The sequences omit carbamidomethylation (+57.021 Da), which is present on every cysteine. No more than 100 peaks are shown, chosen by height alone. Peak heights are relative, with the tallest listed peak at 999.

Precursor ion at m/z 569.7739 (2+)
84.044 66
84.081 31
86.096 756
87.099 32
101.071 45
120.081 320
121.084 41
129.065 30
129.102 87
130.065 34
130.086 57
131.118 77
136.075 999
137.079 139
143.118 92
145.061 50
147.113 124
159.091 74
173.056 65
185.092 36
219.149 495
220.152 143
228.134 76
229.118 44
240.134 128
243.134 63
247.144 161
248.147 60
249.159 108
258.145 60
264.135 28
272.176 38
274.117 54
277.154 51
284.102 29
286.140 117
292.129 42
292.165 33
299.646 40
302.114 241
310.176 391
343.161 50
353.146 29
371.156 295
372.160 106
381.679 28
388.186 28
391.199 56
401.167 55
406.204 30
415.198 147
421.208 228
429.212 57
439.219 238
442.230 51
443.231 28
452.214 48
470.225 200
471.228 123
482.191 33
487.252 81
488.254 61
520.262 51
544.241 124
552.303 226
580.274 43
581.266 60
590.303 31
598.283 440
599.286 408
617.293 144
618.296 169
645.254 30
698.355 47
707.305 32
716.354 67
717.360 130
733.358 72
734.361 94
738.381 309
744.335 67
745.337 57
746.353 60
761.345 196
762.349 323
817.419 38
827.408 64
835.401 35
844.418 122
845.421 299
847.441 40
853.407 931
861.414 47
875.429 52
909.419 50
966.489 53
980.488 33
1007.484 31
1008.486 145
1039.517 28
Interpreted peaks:
m/z 147.113: y1 +K
m/z 310.176: y2 +Y
m/z 439.219: y3 +E
m/z 552.303: y4 +I
m/z 738.381: y5 +W
m/z 853.407: y6 +D
m/z 966.489: y7 +I
m/z 173.056: b2 +DG
m/z 286.140: b3 +I
m/z 401.167: b4 +D
m/z 129.102: y1-18
m/z 130.086: y1-17
m/z 292.165: y2-18
m/z 421.208: y3-18
m/z 835.401: y6-18
m/z 145.061: a2
m/z 258.145: a3
m/z 229.118: internal ID
m/z 243.134: internal IE
m/z 274.117: internal DW-28
m/z 302.114: internal DW
m/z 415.198: internal IDW
m/z 429.212: internal WIE
m/z 544.241: internal DWIE
m/z 84.044: Imm-E-18
m/z 84.081: Imm-K-17
m/z 86.096: Imm-L/I
m/z 136.075: Imm-Y
m/z 159.091: Imm-W
m/z 87.099: Imm-L/I isotope
m/z 137.079: Imm-Y isotope
Best hit: DGIDWIEYK
Probability correct: 0.99
Next best: none in contention
Modified residues: none
Calculated monoisotopic mass: 1137.5342 Da
Intensity explained: 46%
Measured neutral mass: 1137.533 Da

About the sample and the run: Sample species: Lathyrus oleraceus. The sample: material: chloroplast membrane fraction; extract: sucrose gradient membrane fraction, in-gel tryptic digest. The protein sample was treated with trypsin for digestion. Spectra from Orbitrap Eclipse.